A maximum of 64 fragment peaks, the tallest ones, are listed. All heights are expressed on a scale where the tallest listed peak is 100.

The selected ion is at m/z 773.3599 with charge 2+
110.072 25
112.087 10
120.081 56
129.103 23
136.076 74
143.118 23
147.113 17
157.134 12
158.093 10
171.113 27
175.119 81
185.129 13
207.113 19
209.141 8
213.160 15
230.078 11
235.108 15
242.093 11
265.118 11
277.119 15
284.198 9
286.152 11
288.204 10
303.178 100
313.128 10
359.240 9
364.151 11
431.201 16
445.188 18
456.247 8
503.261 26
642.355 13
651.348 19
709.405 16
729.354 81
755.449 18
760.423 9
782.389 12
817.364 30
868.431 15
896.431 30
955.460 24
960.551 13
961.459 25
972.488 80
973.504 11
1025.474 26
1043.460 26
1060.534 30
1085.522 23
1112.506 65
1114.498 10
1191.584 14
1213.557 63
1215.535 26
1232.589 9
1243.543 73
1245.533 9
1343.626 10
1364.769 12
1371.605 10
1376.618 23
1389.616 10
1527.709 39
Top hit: [-17.0265]-QWFESRPEAEQR, secure, 99%
Cleavages seen: 7 of 11; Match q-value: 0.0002; Protein match: Uncharacterized protein (SRIMR7_31455, A0ABY3Z8P3); Taxon: Streptomyces rimosus
Marked peaks: 112.09 (imm R-NH3), 120.08 (imm F), 158.09 (y1-NH3), 175.12 (y1), 277.12 (internal FE), 286.15 (y2-NH3), 303.18 (y2), 364.15 (internal FES), 445.19 (b3), 503.26 (y4), 729.35 (y6), 817.36 (b6), 868.43 (y7-NH3), 955.46 (y8-NH3), 972.49 (y8), 1043.46 (b8), 1114.50 (b9), 1243.54 (b10), 1371.61 (b11)

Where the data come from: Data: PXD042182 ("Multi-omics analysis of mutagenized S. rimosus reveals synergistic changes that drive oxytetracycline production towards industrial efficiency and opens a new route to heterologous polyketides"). The biological source of the sample is Streptomyces rimosus subsp. rimosus. Sample details: material: cells. Proteins were cut into peptides with trypsin. Which instrument? Q Exactive HF. The software merged each recognised isotope cluster into one peak at charge 1.